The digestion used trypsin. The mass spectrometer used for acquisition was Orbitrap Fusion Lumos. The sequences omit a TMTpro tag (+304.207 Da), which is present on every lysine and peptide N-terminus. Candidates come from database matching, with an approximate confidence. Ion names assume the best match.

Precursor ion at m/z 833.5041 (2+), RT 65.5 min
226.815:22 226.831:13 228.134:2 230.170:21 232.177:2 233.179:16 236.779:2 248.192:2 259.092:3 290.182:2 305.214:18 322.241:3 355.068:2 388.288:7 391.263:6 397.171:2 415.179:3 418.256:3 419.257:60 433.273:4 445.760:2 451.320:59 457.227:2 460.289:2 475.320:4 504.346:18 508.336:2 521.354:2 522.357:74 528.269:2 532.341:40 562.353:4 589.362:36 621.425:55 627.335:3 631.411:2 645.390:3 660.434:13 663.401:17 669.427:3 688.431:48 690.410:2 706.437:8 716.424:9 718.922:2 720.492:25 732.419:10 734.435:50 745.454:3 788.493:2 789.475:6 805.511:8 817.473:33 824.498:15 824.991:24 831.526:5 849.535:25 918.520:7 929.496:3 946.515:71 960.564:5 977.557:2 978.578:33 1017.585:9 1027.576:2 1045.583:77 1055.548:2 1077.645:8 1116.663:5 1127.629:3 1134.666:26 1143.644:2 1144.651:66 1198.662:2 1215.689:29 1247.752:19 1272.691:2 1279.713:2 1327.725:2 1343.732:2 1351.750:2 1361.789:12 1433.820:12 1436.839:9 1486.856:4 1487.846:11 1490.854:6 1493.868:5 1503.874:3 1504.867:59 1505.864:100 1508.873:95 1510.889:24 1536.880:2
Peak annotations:
ion	m/z
b7	1045.58
y2	522.36
b6	946.52
b8	1144.65
b1	419.26
y1	451.32
y3	621.43
b4	688.43
b2	532.34
b3	589.36
y6	978.58
b5	817.47
b9	1215.69
y8	1134.67
y5	849.54
y4	720.49
parent-17(2+)	824.99
y9	1247.75
whole tag	305.21
a2	504.35
parent-18(2+)	824.50
a4	660.43
a7	1017.59
y7	1077.65
a6	918.52
a5	789.48
a1	391.26
y6-18	960.56
y8-18	1116.66
y5-18	831.53
b6-17	929.50
b8-17	1127.63
internal EE	259.09
internal GVEE	415.18
b7-18	1027.58
b9-17	1198.66
internal VEEV	457.23
Peptide call: NLGVEEVVAK 99%
Molecular formula: C62[13C]14H130N14[15N]4O22
Error: -1.3 ppm
Bond coverage: 9 of 9
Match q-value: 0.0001
Observed mass: 1664.994 Da